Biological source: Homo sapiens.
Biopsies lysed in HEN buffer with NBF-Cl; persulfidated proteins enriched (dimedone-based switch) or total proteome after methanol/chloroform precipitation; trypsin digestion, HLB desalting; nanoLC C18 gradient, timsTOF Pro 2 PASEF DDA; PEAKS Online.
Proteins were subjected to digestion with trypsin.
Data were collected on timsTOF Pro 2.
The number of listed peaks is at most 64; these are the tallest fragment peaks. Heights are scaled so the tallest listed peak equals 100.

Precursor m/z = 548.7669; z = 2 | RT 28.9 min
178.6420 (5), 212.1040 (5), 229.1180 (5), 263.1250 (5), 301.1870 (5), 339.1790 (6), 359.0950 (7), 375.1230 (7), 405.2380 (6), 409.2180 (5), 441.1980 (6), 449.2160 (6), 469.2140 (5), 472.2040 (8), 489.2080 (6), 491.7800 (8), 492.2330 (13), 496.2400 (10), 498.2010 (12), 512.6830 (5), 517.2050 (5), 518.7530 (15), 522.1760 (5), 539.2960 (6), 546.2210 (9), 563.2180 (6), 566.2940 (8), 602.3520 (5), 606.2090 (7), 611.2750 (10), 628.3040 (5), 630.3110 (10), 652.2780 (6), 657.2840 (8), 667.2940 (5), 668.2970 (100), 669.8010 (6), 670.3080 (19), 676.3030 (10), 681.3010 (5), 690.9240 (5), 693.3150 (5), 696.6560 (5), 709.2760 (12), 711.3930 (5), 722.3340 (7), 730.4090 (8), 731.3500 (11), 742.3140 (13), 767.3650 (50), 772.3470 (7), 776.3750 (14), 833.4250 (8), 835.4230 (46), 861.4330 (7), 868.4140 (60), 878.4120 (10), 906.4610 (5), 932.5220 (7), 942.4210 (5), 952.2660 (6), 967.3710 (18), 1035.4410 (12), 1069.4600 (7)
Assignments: b2 229.1180, y3 409.2180, y5 611.2750, y6 668.2970, b7-H2O 670.3080, y7 767.3650, y8 868.4140
Proposed peptide: LDTVGSDAYR (very strong)
Mods: none | Molecular formula: C46H73N13O18 | Monoisotopic mass: 1095.5197 Da | Precursor error: -0.4 ppm | Matched intensity: 35% | Cleavages seen: 5 of 9 | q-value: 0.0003 | Protein match: Prostaglandin F2 receptor negative regulator (PTGFRN, Q9P2B2) | Taxon: Homo sapiens | Neutral mass: 1095.519 Da | Residues whose order the peaks leave open: L1-D2, S6-D7, A8-R10